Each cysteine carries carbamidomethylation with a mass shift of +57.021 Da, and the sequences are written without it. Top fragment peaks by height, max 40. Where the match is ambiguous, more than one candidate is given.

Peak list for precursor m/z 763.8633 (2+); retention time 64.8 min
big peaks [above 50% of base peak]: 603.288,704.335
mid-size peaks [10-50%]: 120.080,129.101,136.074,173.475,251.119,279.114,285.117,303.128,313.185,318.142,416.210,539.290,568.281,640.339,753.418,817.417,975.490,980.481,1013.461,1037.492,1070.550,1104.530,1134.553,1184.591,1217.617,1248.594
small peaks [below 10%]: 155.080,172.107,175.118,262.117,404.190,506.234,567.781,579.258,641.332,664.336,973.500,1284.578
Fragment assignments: imm(F) = 120.080; imm(Y) = 136.074; int GP = 155.080; y1 = 175.118; a2 = 251.119; int FGG = 262.117; b2 = 279.114; int PGY = 318.142; y4 = 506.234; y5-CH4SO = 539.290; y10^2+ = 567.781; y5 = 603.288; y6-CH4SO = 640.339; y6 = 704.335; y7-CH4SO = 753.418; y7 = 817.417; y9-CH4SO = 973.500; y8 = 980.481; y9 = 1037.492; y10-CH4SO = 1070.550; y10 = 1134.553; y12-CH4SO = 1184.591; y12 = 1248.594
Interpretation: MFGGPGYLTPPM[+15.9949]SR
How sure: 0.99
Elemental formula: C68H103N17O19S2 | Monoisotopic mass: 1525.7058 Da | Precursor mass error: +4.1 ppm | Matched intensity: 70% | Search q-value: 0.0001

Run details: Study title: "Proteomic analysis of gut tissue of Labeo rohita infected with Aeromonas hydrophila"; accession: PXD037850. Sample: Labeo rohita. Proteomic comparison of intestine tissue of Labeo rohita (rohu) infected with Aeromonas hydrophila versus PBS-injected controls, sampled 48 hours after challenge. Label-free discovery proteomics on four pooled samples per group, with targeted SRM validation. Recorded for this sample: material: intestine tissue; treatment: vehicle (PBS injection); time: 48 hours post infection. Protease used: trypsin. Instrument: Orbitrap Fusion; fragmentation: HCD.